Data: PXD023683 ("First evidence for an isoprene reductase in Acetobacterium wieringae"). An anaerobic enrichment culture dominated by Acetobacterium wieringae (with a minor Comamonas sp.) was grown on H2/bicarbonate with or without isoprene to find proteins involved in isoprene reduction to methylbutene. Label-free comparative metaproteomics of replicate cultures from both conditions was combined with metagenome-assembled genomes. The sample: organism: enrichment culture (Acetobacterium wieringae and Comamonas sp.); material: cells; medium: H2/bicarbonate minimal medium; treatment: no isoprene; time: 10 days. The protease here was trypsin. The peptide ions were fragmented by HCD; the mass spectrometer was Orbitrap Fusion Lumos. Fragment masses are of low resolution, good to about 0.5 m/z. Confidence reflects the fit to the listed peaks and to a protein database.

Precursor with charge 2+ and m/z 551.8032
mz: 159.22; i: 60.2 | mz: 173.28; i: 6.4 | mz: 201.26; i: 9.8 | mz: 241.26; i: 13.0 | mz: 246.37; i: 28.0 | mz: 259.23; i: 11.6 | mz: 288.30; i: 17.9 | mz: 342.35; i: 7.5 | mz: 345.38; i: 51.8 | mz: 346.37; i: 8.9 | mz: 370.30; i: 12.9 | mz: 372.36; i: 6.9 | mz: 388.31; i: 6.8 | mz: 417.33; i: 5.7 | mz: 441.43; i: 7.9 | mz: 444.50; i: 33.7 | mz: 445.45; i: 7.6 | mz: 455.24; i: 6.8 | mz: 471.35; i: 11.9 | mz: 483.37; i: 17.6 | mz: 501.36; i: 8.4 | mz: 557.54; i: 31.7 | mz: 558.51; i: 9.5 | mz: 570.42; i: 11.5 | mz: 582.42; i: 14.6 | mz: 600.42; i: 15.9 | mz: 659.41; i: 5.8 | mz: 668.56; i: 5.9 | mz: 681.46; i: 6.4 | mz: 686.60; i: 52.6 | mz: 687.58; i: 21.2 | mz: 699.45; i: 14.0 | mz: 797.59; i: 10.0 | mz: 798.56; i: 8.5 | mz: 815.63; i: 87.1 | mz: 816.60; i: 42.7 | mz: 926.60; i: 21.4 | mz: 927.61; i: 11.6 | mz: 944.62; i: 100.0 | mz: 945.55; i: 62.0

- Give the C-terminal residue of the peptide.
  Lysine, symbol K.

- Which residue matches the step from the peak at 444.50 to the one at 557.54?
  gap=113.04; residue=leucine or isoleucine (L/I); residue mass=113.08

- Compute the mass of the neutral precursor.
  Taking the proton mass 1.00728 off the m/z and then multiplying by 2 gives 1101.592 Da.

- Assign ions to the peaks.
  944.62 is y8; 815.63 is y7; 945.55 is y8 M+1; 159.22 is b2; 686.60 is y6; 345.38 is y3; 816.60 is y7 M+1; 444.50 is y4; 557.54 is y5; 246.37 is y2; 926.60 is y8-H2O; 687.58 is y6 M+1; 288.30 is b3; 797.59 is y7-H2O; 558.51 is y5 M+1; 445.45 is y4 M+1; 668.56 is y6-H2O; 659.41 is b6; 417.33 is b4

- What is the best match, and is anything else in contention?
  SAEEELVVVK (99%)

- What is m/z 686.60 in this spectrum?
  m/z: 686.60 | Ion: y6 | Description: the last 6 residues (ELVVVK), charge 1+

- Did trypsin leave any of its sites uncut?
  Missed cleavages: none.